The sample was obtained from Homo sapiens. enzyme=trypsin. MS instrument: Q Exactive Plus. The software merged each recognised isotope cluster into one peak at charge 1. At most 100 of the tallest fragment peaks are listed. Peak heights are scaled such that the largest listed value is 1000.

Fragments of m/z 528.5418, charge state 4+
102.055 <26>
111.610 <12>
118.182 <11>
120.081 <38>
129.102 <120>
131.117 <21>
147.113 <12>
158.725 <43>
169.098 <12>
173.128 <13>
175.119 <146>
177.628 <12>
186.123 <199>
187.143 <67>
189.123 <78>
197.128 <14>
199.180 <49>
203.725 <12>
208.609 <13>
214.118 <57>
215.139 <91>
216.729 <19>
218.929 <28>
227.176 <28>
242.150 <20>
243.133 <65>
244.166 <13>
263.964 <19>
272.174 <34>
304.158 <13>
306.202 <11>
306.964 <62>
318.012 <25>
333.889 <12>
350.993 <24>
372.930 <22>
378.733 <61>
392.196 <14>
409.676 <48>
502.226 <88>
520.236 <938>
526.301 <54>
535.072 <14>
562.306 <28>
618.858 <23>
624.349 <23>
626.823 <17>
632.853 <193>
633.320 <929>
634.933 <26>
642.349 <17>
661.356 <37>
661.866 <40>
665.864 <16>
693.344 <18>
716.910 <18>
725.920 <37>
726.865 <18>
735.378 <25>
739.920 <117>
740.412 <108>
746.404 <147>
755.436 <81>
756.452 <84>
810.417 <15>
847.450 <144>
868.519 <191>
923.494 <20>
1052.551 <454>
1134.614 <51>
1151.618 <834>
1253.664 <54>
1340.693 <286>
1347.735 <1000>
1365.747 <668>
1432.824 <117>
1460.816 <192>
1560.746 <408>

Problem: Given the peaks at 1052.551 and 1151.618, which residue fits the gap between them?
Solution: They sit 99.067 apart, and that matches valine (V) (residue mass 99.068).

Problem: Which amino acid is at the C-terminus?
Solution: Arginine (R).

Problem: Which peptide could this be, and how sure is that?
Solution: NVKGPVREGDVLTLLESER [near certain, 99%]

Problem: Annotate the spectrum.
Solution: 1347.735 is b13-H2O | 520.236 is y4 | 633.320 is y5 | 1151.618 is b11 | 1365.747 is b13 | 1052.551 is b10 | 186.123 is a2 | 632.853 is b12++ | 1460.816 is b14-H2O | 746.404 is y6 | 175.119 is y1 | 847.450 is y7 | 739.920 is b14++ | 215.139 is int(LT) | 502.226 is y4-H2O | 187.143 is int(LT-CO) | 243.133 is int(LE) | 214.118 is b2 | 199.180 is int(LL-CO) | 227.176 is int(LL) | 102.055 is imm(E) | 197.128 is int(PV) | 304.158 is y2

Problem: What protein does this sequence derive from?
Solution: Small ribosomal subunit protein eS28 (RPS28, P62857), residues 45 to 63.